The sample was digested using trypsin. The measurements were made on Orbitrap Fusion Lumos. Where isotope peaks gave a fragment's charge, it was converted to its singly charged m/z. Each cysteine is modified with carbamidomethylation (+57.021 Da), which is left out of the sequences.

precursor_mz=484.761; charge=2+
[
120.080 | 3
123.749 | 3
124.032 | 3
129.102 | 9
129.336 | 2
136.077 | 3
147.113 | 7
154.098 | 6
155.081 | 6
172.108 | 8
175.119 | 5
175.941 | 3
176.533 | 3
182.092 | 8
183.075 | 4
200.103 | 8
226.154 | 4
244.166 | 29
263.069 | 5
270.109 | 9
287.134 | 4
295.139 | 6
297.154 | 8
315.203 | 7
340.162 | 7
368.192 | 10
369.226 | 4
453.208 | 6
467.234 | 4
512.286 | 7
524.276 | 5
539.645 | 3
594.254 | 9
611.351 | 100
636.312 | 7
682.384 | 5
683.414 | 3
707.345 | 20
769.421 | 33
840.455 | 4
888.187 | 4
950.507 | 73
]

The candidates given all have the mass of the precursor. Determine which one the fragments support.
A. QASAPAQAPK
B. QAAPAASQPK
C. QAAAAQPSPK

A. How many b and y ions does each candidate match? 9 for A, 6 for B and 5 for C.

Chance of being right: 0.99
Identified fragments: 129.102 y1-H2O, 147.113 y1, 172.108 a2, 182.092 b2-H2O, 183.075 b2-NH3, 200.103 b2, 226.154 y2-H2O, 244.166 y2, 270.109 b3-NH3, 287.134 b3, 297.154 internal-PAQ, 315.203 y3, 340.162 b4-H2O, 368.192 internal-APAQ, 611.351 y6, 636.312 b7-H2O, 682.384 y7, 707.345 b8-H2O, 769.421 y8, 840.455 y9